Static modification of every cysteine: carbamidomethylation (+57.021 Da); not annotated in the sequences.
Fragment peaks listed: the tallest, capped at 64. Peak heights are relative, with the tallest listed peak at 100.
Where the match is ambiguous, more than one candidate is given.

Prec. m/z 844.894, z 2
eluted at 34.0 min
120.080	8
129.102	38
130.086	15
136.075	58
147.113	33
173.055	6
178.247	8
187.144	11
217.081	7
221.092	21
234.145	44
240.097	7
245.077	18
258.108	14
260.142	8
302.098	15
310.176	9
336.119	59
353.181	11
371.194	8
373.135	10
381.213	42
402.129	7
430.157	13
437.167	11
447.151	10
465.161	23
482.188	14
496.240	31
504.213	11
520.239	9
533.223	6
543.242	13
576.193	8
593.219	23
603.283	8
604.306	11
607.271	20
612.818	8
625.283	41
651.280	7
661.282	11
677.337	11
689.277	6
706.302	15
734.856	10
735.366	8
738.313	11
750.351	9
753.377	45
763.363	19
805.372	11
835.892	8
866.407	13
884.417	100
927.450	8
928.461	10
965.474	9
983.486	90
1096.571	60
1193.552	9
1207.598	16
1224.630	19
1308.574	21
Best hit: YGDEQLVMKEDFSK - firm
Modifications: none
Formula: C74H113N17O26S
Matched intensity: 89%
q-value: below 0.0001
Observed mass: 1687.773 Da
Order taken from the database: none
Identified fragments:
120.080  imm(F)
129.102  y1-H2O
130.086  y1-NH3
136.075  imm(Y)
147.113  y1
173.055  internal GD
217.081  internal DE-CO
221.092  b2
234.145  y2
240.097  internal EQ-H2O
245.077  internal DE
258.108  internal EQ
260.142  internal MK
302.098  internal GDE
336.119  b3
353.181  internal EQL-H2O
371.194  internal EQL
373.135  internal DEQ
381.213  y3
430.157  internal GDEQ
437.167  a4
447.151  b4-H2O
465.161  b4
496.240  y4
504.213  internal MKED
520.239  internal KEDF
576.193  b5-NH3
593.219  b5
604.306  y10-NH3++
607.271  y5-H2O
612.818  y10++
625.283  y5
677.337  y11++
689.277  b6-NH3
706.302  b6
734.856  y12++
735.366  y6-H2O
753.377  y6
763.363  y13++
805.372  b7
835.892  parent-H2O++
866.407  y7-H2O
884.417  y7
965.474  y8-H2O
983.486  y8
1096.571  y9
1193.552  b10
1207.598  y10-NH3
1224.630  y10
1308.574  b11

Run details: The biological source of the sample is Prevotella intermedia ATCC 25611 = DSM 20706. Sample conditions: strain: ATCC 25611. The digesting enzyme was trypsin. The data come from Orbitrap Fusion Lumos.